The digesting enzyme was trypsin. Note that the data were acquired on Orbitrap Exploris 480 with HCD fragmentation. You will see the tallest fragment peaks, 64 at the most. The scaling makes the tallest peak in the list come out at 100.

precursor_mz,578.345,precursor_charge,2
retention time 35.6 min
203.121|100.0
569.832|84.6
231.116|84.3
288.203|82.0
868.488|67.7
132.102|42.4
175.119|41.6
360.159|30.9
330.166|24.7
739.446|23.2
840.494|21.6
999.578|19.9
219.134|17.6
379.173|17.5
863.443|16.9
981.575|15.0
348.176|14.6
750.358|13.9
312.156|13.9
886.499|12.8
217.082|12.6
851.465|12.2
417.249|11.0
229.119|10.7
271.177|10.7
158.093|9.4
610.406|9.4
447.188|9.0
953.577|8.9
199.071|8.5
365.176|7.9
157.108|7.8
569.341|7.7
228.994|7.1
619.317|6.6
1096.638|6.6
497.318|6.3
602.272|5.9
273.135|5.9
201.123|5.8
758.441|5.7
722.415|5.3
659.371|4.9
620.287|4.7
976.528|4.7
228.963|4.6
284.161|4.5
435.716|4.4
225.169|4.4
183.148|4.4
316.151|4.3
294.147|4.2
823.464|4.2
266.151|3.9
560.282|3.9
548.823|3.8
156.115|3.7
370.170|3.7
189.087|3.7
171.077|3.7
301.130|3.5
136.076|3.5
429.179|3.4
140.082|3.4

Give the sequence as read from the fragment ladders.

Neutral mass 1154.675 Da (precursor m/z 578.345, 2+).

Here is the y series, read from the C-terminus and starting from water plus a proton (19.018):
y1 175.119: +156.101 = R
y2 288.203: +113.084 = L/I
y3 417.249: +129.046 = E
y5 659.371: +242.122 = possibly E + L/I, or K + N
y6 758.441: +99.070 = V
y7 886.499: +128.058 = Q
y8 999.578: +113.079 = L/I
Remainder from the last y ion to MH+: 156.10 = R

b ions: N-terminus first, starting mass one proton (1.007):
b 497.318: +496.311 = residues not identified by this step
b 610.406: +113.088 = L/I
b 739.446: +129.040 = E
b 868.488: +129.042 = E
b 981.575: +113.087 = L/I
Beyond the last b ion, up to the whole peptide (MH+, less water): 156.10 = R

Matched to RIQVLEELR, 1154.677 Da calc. Note that the steps do not separate L from I.

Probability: 99%
Fragment annotation: y1 +R 175.119, y2 +L 288.203, y3 +E 417.249, y5 +LE 659.371, y6 +V 758.441, y7 +Q 886.499, y8 +I 999.578, b4 497.318, b5 +L 610.406, b6 +E 739.446, b7 +E 868.488, b8 +L 981.575, y1-H2O 157.108, y1-NH3 158.093, y2-NH3 271.177, b6-NH3 722.415, b7-NH3 851.465, a7 840.494, a8 953.577, precursor-H2O++ 569.341, precursor-NH3++ 569.832
Looks chimeric with: HYAFTHLIMTQGASR, charge 3, m/z 578.29; its peaks: b2 301.130, y6 619.317, b5 620.287, y7 750.358, y8 863.443, y9 976.528